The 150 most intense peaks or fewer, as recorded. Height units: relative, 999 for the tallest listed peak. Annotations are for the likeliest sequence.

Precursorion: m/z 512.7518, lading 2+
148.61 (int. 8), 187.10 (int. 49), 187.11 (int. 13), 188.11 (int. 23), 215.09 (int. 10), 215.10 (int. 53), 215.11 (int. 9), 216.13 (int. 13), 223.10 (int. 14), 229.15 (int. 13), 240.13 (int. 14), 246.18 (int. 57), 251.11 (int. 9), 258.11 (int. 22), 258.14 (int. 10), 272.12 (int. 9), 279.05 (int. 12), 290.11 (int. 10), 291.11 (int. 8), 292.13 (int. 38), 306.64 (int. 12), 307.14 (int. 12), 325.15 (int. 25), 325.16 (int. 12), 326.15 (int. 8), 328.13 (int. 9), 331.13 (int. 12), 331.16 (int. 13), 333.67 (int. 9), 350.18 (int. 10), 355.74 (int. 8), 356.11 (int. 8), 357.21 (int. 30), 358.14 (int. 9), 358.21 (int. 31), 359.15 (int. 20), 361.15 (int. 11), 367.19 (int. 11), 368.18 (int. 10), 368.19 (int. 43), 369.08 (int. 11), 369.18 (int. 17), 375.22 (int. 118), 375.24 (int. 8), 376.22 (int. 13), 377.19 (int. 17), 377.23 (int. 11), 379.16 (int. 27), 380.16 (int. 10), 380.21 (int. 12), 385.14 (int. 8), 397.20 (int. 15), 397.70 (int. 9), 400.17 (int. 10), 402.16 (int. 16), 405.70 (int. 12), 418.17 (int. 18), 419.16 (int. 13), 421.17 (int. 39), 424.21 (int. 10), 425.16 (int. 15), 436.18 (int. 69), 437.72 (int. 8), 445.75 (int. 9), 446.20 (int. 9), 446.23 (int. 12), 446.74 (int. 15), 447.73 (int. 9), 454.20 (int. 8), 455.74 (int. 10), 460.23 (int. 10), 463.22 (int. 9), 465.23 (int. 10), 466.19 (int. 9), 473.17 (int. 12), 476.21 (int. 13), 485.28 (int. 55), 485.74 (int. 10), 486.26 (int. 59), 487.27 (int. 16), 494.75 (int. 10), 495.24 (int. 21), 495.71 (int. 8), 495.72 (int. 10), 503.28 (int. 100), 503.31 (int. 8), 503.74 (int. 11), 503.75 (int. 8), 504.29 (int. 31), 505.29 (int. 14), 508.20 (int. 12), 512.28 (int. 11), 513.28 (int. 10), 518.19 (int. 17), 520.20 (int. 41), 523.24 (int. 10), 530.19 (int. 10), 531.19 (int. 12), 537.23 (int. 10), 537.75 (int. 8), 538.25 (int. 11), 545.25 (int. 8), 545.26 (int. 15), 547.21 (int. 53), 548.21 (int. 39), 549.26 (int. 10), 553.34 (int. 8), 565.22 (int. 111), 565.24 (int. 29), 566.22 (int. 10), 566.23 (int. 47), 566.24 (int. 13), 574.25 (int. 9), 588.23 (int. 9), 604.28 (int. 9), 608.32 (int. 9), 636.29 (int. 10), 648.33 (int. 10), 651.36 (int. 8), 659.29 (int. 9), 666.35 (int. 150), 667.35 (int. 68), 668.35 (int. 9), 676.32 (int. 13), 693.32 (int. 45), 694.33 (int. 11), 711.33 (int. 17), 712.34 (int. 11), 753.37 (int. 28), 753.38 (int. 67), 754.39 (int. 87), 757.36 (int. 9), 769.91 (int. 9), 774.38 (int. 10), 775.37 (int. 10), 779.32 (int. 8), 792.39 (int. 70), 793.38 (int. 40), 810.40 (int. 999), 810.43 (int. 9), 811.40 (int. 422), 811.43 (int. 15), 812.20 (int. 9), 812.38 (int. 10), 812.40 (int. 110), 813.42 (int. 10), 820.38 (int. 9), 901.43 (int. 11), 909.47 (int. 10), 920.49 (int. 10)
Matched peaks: 246.18 (y2); 375.22 (y3); 503.28 (y4); 666.35 (y5); 333.67 (y5^2); 753.38 (y6); 377.19 (y6^2); 810.40 (y7); 405.70 (y7^2); 909.47 (y8); 215.10 (b2); 272.12 (b3); 359.15 (b4); 779.32 (b7); 229.15 (y2-NH3); 357.21 (y3-H2O); 485.28 (y4-H2O); 486.26 (y4-NH3); 648.33 (y5-H2O); 325.16 (y5-NH3^2); 368.19 (y6-H2O^2); 792.39 (y7-H2O); 793.38 (y7-NH3); 397.20 (y7-NH3^2); 446.23 (y8-H2O^2); 331.16 (a4); 503.74 (p-H2O^2); 240.13 (int. EK-H2O); 258.11 (int. QE); 258.14 (int. EK); 292.13 (int. YQ); 361.15 (int. SYQ-H2O); 379.16 (int. SYQ); 421.17 (int. YQE); 436.18 (int. GSYQ); 508.20 (int. SYQE); 549.26 (int. YQEK); 380.16 (int. SYQ M+1); 397.70 (y7-NH3^2 M+1); 667.35 (y5 M+1); 668.35 (y5 M+2); 811.40 (y7 M+1)
Hits:
1. DVGSYQEKV, 0.99
Theoretical neutral mass: 1023.4873 Da
Explained intensity: 61%
Bonds covered: 7 of 8
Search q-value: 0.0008
Protein: Scavenger receptor cysteine-rich domain-containing protein DMBT1 (Dmbt1, Q60997)
Taxon: Mus musculus
Observed mass: 1023.489 Da
Order taken from the database: K8-V9

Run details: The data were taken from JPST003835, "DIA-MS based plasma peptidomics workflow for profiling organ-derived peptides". Source species: Mus musculus. The sample: material: pancreas; extract: endogenous peptide extract. The peptides under study were measured in the absence of a protease digestion step. The measurements were made on timsTOF HT.